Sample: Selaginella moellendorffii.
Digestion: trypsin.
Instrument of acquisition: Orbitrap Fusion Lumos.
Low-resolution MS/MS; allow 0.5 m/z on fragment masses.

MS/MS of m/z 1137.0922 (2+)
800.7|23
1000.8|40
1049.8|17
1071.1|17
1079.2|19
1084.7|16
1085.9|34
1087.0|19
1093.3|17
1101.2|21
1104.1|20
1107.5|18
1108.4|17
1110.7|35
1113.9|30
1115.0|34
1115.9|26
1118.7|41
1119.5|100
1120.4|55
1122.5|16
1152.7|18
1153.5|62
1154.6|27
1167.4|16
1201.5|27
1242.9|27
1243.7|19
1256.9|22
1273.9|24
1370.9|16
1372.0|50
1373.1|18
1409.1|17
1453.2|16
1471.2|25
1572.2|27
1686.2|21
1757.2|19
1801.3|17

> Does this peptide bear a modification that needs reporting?
None.

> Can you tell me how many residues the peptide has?
Peptide length = 21 residues.

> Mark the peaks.
800.7 y7, 1000.8 y9 +EA, 1113.9 y10 +I, 1242.9 y11 +E, 1372.0 y12 +E, 1471.2 y13 +V, 1572.2 y14 +T, 1686.2 y15 +N, 1757.2 y16 +A, 1273.9 b12, 1801.3 b17, 1256.9 b12-17, 1243.7 y11 M+1, 1373.1 y12 M+1

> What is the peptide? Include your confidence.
{"AQGFLANTVEEIEAEVVAVQR": "very high, 99%"}

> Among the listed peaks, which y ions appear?
y7, y9, y10, y11, y12, y13, y14, y15 and y16.

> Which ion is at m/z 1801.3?
The peak at m/z 1801.3 is b17: the first 17 residues (AQGFLANTVEEIEAEVV), charge 1+.

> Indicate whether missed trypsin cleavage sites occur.
No missed cleavages.

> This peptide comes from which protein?
Glycosyltransferase (SELMODRAFT_440468, D8RBZ8), residues 216 to 236 (shared; other genes: 1).